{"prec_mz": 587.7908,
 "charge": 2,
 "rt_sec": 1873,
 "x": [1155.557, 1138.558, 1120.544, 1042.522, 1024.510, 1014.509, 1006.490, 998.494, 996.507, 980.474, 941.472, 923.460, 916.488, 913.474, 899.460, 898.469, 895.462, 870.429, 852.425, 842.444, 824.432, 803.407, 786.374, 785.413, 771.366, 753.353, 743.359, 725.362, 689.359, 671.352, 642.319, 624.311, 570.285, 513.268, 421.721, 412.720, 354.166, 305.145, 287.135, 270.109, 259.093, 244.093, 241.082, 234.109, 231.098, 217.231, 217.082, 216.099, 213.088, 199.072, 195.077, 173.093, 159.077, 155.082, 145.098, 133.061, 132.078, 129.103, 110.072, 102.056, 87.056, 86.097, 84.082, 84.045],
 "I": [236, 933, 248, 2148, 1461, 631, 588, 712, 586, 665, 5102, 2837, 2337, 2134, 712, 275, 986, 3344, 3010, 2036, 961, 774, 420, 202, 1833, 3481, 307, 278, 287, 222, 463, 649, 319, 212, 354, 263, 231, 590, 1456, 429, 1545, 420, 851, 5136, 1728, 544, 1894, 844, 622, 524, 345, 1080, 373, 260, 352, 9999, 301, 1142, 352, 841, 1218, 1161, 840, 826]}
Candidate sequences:
  EELNREVATN (confidence 0.99)
Monoisotopic mass: 1173.5626 Da
Error: +3.8 ppm
Share of listed intensity explained: 82%
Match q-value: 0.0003
Neutral mass: 1173.567 Da
Order not fixed by the main ion series: none
Fragment assignments:
y_1 133.061
y_2 234.109
b_8 941.472
b_6-H2O 753.353
b_7 870.429
b_7-H2O 852.425
b_8-H2O 923.460
y_8 916.488
b_9 1042.522
a_8 913.474
a_7 842.444
y_2-NH3 217.082
b_6 771.366
a_2 231.098
b_2 259.093
b_9-H2O 1024.510
y_3-H2O 287.135
imm(N) 87.056
imm(L/I) 86.097
AT internal 173.093
b_2-H2O 241.082
y_2-H2O 216.099
a_1 102.056
imm(E-H2O) 84.045
y_7 803.407
y_8-NH3 899.460
b_5-H2O 624.311
y_3 305.145
b_5 642.319
y_7-NH3 786.374
AT-CO internal 145.098
y_6 689.359
y_8-H2O 898.469
AT-H2O internal 155.082
b_3-H2O 354.166
y_6-H2O 671.352

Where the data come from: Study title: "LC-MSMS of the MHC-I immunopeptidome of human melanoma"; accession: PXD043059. In terms of species, the sample is from Homo sapiens. The sample: extract: MHC class I immunoprecipitated peptides. The peptides under study were measured in the absence of a protease digestion step. Recorded on orbitrap.